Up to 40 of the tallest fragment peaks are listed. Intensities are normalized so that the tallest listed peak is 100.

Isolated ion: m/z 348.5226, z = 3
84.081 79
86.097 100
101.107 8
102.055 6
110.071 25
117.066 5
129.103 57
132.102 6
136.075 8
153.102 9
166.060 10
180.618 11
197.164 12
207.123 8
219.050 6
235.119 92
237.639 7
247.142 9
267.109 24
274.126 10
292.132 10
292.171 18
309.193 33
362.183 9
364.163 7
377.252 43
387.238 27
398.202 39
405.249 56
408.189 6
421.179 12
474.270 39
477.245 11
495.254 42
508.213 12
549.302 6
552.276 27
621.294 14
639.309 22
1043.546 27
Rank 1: KYISGPHEL (high)
Formula: C48H74N12O14
Calculated monoisotopic mass: 1042.5447 Da
Bonds covered: 5 of 8
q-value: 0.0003
From protein: Centromere protein F (CENPF, P49454)
Location: 1271-1279
Protein's organism: Homo sapiens
Neutral mass: 1042.546 Da
Stretches of unproven order: K1-I3, H7-E8
Marked peaks: 86.10 L/I immonium, 235.12 int PH, 84.08 K-NH3 immonium, 405.25 b3, 377.25 a3, 495.25 y4, 474.27 b4-H2O, 398.20 y3, 552.28 y5, 1043.55 precursor, 387.24 b3-H2O, 110.07 H immonium, 267.11 int HE, 639.31 y6, 621.29 y6-H2O, 421.18 int GPHE, 477.25 y4-H2O, 101.11 a1, 207.12 int PH-CO, 136.08 Y immonium, 237.64 b4-H2O++, 364.16 int PHE, 102.06 E immonium, 132.10 y1, 549.30 b5

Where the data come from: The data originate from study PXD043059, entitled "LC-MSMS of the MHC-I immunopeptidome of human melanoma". This sample is of Homo sapiens origin. Experimental condition: extract: MHC class I immunoprecipitated peptides. Proteolytic digestion was not part of the sample preparation. MS instrument: orbitrap.